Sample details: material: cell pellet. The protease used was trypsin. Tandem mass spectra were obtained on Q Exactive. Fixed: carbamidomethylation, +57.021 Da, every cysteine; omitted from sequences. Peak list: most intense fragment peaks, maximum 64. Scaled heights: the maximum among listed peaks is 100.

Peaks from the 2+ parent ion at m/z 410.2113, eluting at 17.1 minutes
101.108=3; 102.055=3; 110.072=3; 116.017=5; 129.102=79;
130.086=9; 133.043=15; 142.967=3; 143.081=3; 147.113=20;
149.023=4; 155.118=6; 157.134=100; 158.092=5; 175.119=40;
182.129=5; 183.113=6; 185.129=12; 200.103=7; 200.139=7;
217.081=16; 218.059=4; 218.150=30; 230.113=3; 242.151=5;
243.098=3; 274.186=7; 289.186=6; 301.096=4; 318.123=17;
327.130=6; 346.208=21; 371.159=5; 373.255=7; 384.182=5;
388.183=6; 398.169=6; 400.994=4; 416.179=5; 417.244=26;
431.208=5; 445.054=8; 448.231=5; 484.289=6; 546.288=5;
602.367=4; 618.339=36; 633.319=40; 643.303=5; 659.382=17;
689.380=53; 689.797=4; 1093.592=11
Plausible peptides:
* CGTQVVR - confident, 98%
Modifications: only the fixed ones; Monoisotopic mass: 818.4069 Da; Intensity explained: 15%; Bonds covered: 5 of 6; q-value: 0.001; Order taken from the database: T3-Q4
Annotation: 133.04 -> a_1 | 158.09 -> y_1-17 | 175.12 -> y_1 | 218.06 -> b_2 | 274.19 -> y_2 | 301.10 -> b_3-18 | 373.26 -> y_3 | 484.29 -> y_4-17 | 602.37 -> y_5 | 659.38 -> y_6
Further peaks fit a co-eluting peptide: ALSEAGAAK [z=2] - 147.11 -> y_1 | 185.13 -> b_2 | 218.15 -> y_2 | 289.19 -> y_3 | 346.21 -> y_4 | 417.24 -> y_5 | 546.29 -> y_6 | 633.32 -> y_7